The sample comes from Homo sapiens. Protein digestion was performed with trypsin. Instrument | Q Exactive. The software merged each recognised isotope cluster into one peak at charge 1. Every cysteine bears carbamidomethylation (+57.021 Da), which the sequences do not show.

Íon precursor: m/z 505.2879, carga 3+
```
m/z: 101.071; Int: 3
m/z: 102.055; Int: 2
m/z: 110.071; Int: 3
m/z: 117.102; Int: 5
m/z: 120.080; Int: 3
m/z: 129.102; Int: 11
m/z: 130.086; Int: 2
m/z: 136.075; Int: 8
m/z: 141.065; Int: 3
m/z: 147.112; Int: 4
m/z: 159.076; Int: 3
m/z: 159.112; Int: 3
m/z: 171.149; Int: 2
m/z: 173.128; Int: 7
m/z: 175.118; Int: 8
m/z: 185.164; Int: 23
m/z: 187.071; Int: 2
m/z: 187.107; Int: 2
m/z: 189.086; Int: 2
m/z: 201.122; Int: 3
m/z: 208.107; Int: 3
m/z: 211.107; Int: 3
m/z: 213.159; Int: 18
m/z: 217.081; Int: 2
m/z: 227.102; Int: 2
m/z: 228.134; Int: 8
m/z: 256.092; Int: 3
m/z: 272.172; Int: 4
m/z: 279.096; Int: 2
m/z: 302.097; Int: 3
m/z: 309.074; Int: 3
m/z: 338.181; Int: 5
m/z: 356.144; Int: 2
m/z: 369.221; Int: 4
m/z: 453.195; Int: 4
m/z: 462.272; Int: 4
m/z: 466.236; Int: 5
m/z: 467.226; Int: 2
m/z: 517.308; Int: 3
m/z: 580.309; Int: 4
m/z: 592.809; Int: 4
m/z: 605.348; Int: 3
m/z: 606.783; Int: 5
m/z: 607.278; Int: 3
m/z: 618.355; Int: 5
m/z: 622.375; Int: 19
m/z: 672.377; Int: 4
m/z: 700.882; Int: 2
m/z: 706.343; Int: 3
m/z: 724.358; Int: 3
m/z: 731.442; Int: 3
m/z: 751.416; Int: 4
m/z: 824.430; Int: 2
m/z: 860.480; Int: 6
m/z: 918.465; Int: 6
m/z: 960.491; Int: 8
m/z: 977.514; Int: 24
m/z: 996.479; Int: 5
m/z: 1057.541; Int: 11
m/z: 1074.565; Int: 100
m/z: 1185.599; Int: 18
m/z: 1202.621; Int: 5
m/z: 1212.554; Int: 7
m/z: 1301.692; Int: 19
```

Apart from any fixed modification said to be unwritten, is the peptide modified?
None.

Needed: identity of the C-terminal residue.
R (arginine).

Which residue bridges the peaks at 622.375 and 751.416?
A residue mass of 129.043, that of glutamate (E), matches the observed gap of 129.041.

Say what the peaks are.
175.118 is y1, 272.172 is y2, 369.221 is y3, 622.375 is y5, 751.416 is y6, 977.514 is y8, 1074.565 is y9, 1202.621 is y10, 1301.692 is y11, 700.882 is y12++, 213.159 is b2, 605.348 is y5-NH3, 960.491 is y8-NH3, 1057.541 is y9-NH3, 1185.599 is y10-NH3, 592.809 is y10-H2O++, 185.164 is a2, 227.102 is PE internal, 228.134 is VQ internal, 356.144 is PEE internal, 453.195 is PPEE internal, 101.071 is imm Q, 102.055 is imm E

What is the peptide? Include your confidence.
IVVQPPEEPRPPR
Estimated probability: 99%

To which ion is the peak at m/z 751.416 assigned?
Peak m/z 751.416 -> y6: the last 6 residues (EPRPPR), charge 1+.

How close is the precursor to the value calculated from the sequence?
We calculate m/z 505.2877, so the error is +0.4 ppm.